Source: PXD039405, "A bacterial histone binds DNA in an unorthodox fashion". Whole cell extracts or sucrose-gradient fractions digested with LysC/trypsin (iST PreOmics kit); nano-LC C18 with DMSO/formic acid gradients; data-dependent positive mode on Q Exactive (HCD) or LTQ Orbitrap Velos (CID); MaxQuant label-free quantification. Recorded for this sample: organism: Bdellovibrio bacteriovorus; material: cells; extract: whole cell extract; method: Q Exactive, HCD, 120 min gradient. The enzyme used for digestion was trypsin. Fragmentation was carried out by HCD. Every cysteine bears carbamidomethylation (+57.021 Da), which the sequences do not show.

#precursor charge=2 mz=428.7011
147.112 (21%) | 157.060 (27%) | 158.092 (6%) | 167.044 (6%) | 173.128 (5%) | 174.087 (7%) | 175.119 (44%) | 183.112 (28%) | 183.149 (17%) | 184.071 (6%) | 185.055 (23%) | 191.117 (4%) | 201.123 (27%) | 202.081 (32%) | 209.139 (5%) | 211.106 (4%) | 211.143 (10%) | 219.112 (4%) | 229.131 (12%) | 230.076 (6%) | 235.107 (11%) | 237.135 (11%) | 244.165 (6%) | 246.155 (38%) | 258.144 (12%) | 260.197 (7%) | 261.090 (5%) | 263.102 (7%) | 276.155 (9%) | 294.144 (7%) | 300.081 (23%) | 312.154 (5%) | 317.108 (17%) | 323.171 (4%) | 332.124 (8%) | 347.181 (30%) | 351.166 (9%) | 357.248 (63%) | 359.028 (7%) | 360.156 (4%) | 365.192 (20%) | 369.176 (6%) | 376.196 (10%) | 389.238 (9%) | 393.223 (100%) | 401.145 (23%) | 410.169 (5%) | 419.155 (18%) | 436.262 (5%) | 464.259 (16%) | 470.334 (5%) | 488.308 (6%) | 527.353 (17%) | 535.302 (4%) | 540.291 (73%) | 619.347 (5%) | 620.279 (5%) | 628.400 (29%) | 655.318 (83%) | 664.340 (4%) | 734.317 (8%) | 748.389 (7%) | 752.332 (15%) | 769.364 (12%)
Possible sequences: {"SNDFFAR": "99%"}
PTMs: none
Chemical formula: C38H53N11O12
Calculated monoisotopic mass: 855.3875 Da
Explained intensity: 51%
Cleavages seen: 6 of 6
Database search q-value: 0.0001
Order not fixed by the main ion series: none
Fragment annotation:
175.119 y1
246.155 y2
393.223 y3
540.291 y4
655.318 y5
769.364 y6
202.081 b2
317.108 b3
158.092 y1-NH3
229.131 y2-NH3
376.196 y3-NH3
752.332 y6-NH3
184.071 b2-H2O
185.055 b2-NH3
300.081 b3-NH3
174.087 a2
191.117 int. FA-CO
219.112 int. FA
230.076 int. ND
235.107 int. DF-CO
263.102 int. DF
410.169 int. DFF